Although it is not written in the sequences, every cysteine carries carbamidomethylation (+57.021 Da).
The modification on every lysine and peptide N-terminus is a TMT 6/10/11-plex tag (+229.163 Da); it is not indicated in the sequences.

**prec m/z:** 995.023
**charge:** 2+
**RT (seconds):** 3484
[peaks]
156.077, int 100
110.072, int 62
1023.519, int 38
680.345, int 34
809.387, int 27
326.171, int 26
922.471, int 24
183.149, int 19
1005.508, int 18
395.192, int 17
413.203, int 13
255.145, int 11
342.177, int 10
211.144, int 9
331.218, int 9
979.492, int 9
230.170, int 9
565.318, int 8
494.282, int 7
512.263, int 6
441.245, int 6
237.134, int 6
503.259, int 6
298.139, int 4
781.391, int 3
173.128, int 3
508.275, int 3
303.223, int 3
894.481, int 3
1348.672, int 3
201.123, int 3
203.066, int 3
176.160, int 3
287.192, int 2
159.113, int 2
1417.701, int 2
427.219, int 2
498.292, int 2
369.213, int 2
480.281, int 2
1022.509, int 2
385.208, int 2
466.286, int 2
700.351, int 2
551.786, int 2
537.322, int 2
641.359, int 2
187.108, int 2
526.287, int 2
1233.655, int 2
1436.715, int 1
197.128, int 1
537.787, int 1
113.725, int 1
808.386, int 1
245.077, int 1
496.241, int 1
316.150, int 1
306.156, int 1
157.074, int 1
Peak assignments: {"156.077": "y1+", "110.072": "immonium H", "1023.519": "b7+", "680.345": "b4+", "809.387": "b5+", "326.171": "PID internal", "922.471": "b6+", "183.149": "PI-CO internal", "1005.508": "b7-H2O+", "413.203": "PIDS internal", "255.145": "y2+", "342.177": "y3+", "211.144": "PI internal", "331.218": "b1+", "230.170": "intact tag", "565.318": "b3+", "494.282": "b2+", "441.245": "y4+", "237.134": "y2-H2O+", "298.139": "IDS-H2O internal", "781.391": "a5+", "173.128": "SI-CO internal", "303.223": "a1+", "894.481": "a6+", "1348.672": "b10+", "201.123": "SI internal", "203.066": "DS internal", "159.113": "VS-CO internal", "1417.701": "b11-H2O+", "427.219": "TPID internal", "466.286": "a2+", "537.322": "a3+", "641.359": "y6+", "187.108": "VS internal", "526.287": "PIDSI internal", "1233.655": "b9+", "245.077": "DE internal", "316.150": "IDS internal"}
Peptide candidates:
#1 TYADELTPIDSIVSVH (99%)
Mods: only the fixed ones
Elemental formula: C86[13C]4H142N19[15N]O30
Calculated mass: 1988.0305 Da
Source protein: NADH dehydrogenase [ubiquinone] iron-sulfur protein 3, mitochondrial (Ndufs3, Q9DCT2)
Precursor neutral mass: 1988.031 Da
Specificity: one end was not made by the enzyme
Stretches of unproven order: P8-I9, S11-I12

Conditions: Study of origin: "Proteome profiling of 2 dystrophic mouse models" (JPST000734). The sample comes from Mus musculus. Experimental condition: strain: C57BL/6 background; material: tibialis anterior muscle; health: mixed: healthy and Duchenne muscular dystrophy models; time: 16 weeks of age; multiplexed genotypes: wild type, mdx, mdx52 (3 mice each); fraction: IEF fraction 11. enzyme=trypsin. Acquired on Q Exactive with HCD.